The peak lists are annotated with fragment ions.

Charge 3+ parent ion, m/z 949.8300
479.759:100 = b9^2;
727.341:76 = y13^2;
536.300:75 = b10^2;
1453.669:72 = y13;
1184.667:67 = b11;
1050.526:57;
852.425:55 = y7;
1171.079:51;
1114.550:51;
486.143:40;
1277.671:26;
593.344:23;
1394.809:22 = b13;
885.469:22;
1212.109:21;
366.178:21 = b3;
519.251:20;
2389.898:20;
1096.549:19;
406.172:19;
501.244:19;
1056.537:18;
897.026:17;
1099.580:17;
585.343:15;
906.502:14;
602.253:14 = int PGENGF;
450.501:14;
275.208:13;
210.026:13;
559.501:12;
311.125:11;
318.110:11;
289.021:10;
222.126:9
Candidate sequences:
* DLHALALSHLLPIPGENGFPLNSMYK (confidence 0.90)
Modified residues: none; Chemical formula: C131H203N33O36S; Mass error: -3.8 ppm; Matched intensity: 47%; Source protein: Probable actin-related protein 2/3 complex subunit 3 (arx-5, Q9XWV3); Location: 96-121; Order not fixed by the main ion series: D1-H3, A4-H9, P12-I13, P14-F19, P20-K26

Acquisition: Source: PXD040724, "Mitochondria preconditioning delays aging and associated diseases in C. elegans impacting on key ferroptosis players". The sample under study is from Caenorhabditis elegans. Sample details: material: whole worms; extract: tryptic digest of worm lysate. Peptides were generated by digestion with trypsin. These spectra were measured on Q Exactive.